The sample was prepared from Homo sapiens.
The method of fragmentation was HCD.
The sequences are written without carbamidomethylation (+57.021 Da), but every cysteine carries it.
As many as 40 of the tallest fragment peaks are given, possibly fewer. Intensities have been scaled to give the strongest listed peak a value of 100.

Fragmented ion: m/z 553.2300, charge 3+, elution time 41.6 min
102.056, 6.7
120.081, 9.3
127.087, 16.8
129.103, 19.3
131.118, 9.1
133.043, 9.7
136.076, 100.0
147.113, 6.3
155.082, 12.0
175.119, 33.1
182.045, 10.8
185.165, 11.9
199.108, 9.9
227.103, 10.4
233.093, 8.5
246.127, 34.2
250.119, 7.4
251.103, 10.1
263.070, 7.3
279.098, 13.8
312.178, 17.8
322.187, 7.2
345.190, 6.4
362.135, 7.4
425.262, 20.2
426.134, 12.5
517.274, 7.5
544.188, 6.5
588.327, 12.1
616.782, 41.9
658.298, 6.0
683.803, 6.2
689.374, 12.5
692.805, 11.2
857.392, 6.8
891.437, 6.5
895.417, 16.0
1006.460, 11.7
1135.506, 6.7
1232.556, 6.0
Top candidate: YDM[+15.9949]PEDSDTYLHR (confident)
PTMs: oxidation on M3
Observed mass: 1656.668 Da
Order not fixed by the main ion series: Y1-D2, S7-D8
Fragment ions: imm E (102.056), imm Y (136.076), y1 (175.119), int(PE-CO) (199.108), int(PE) (227.103), a2 (251.103), int(DM[+15.9949]) (263.070), b2 (279.098), y2 (312.178), y5²⁺ (345.190), b3-CH4SO (362.135), y3 (425.262), b3 (426.134), int(PEDSD) (544.188), y4 (588.327), y10²⁺ (616.782), y5 (689.374), y7 (891.437), y8 (1006.460), y9 (1135.506), y10 (1232.556)